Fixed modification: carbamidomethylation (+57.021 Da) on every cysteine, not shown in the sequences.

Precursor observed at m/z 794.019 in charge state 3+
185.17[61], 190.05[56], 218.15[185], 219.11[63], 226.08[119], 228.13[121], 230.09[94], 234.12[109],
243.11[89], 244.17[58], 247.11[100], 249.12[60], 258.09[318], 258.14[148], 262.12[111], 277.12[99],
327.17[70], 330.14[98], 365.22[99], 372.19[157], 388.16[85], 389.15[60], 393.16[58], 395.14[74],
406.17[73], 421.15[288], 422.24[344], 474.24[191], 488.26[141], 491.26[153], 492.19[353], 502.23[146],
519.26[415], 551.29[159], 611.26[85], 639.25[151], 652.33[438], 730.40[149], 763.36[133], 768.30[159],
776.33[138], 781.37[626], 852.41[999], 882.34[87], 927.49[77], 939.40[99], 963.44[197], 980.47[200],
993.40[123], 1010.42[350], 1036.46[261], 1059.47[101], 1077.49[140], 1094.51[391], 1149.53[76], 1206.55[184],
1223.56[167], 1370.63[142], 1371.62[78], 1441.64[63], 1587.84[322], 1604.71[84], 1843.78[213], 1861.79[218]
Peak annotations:
y8: 852.41
y7: 781.37
y6: 652.33
b5: 519.26
y10: 1094.51
int PCYA: 492.19
y4: 422.24
int PC: 258.09
int PCY: 421.15
y16: 1861.79
y16-H2O: 1843.78
y9: 980.47
y9-NH3: 963.44
y2: 218.15
y11-NH3: 1206.55
y11: 1223.56
y5: 551.29
int PCYAFE: 768.30
b4: 372.19
a5: 491.26
int PCYAF: 639.25
b3: 258.14
b5-NH3: 502.23
y12: 1370.63
y10-NH3: 1077.49
b7: 776.33
y7-H2O: 763.36
b9-NH3: 993.40
int IN: 228.13
int NF: 262.12
int NF-CO: 234.12
y3: 365.22
int FE: 277.12
b8: 939.40
int NQ: 243.11
y14: 1604.71
int CYA: 395.14
int AF: 219.11
y13: 1441.64
int FE-CO: 249.12
Candidate: SGINFPCYAFENQAETEGFAK
Estimated confidence: high, 99%
Alternative assignments: n/a
Mods: only the fixed ones | Formula: C106H150N26O35S | Intensity explained: 75% | Cleavages seen: 16 of 20 | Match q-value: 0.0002 | Species: Sordaria macrospora | Stretches of unproven order: S1-I3, P6-C7, A20-K21

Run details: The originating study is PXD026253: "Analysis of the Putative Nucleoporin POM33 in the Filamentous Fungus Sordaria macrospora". Species: Sordaria macrospora. The sample: material: mycelium; medium: biomalt maize medium (BMM), liquid; time: 3 days growth; extract: anti-TagRFP-T pulldown, in-gel tryptic digest. Proteolysis was carried out with trypsin. The mass spectrometer was Q Exactive HF. Processing: isotope clusters collapsed and converted to charge 1; other peaks left as measured.